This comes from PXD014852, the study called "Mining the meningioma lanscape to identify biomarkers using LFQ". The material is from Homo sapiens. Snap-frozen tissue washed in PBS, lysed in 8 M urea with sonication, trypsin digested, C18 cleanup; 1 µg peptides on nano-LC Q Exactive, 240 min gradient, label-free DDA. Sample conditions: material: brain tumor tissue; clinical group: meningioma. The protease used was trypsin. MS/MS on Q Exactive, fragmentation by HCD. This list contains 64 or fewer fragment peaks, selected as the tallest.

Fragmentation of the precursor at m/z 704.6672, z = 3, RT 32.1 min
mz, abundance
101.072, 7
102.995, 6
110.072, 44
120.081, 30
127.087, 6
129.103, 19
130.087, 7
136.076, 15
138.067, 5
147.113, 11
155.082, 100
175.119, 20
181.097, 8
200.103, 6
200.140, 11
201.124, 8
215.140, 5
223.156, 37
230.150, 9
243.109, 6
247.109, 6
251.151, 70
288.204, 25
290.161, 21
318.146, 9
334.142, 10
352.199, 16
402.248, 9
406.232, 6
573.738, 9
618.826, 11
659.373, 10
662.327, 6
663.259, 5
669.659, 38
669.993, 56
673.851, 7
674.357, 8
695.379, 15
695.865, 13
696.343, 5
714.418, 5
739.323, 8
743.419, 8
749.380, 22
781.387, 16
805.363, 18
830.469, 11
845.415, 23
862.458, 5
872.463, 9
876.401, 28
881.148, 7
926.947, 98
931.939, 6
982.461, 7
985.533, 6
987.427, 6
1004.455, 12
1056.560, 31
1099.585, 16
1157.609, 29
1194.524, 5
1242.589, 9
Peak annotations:
175.12: y1
288.20: y2
659.37: y5
1242.59: y10
781.39: y12^2
845.42: y13^2
926.95: y14^2
101.07: a1
136.08: imm. Y
Interpretation: (cam)-AMYQYRPQNEDELELR (35%)